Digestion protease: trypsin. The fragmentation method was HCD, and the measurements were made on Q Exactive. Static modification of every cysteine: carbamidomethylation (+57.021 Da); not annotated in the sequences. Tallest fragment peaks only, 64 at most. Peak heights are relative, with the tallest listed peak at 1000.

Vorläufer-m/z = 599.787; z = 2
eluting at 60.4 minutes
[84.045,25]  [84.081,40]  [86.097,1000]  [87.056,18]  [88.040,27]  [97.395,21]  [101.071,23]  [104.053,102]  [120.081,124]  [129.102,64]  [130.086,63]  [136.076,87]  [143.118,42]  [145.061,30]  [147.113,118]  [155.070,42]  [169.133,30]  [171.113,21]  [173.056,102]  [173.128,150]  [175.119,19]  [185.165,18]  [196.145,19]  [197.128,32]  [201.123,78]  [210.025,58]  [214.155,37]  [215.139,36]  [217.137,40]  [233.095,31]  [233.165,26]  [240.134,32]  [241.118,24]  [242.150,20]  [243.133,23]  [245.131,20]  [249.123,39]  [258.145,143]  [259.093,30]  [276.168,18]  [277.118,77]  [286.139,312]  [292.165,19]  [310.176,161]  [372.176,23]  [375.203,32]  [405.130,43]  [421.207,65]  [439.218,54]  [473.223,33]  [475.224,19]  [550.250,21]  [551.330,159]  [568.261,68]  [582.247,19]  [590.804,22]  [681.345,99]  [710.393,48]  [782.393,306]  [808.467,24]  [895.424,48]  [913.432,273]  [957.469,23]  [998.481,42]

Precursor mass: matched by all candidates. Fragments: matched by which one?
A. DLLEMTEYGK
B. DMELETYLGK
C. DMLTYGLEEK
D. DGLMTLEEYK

Pick D, DGLMTLEEYK. Count of matched b and y ions: 1 for A, 1 for B, 1 for C and 9 for D.

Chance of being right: 99%
Fragment annotation: y1 +K = 147.11; y2 +Y = 310.18; y3 +E = 439.22; y4 +E = 568.26; y5 +L = 681.35; y6 +T = 782.39; y7 +M = 913.43; b2 +DG = 173.06; b3 +L = 286.14; y1-H2O = 129.10; y1-NH3 = 130.09; y2-H2O = 292.17; y3-H2O = 421.21; y4-H2O = 550.25; y7-H2O = 895.42; a1 = 88.04; a2 = 145.06; a3 = 258.15; int GL-CO = 143.12; int GL = 171.11; int TL-H2O = 197.13; int TL = 215.14; int LM-CO = 217.14; int MT = 233.10; int LE = 243.13; int LM = 245.13; int EE = 259.09; int LEE = 372.18; int TLEE = 473.22; int MTLE = 475.22; imm E-H2O = 84.05; imm K-NH3 = 84.08; imm L/I = 86.10; imm M = 104.05; imm Y = 136.08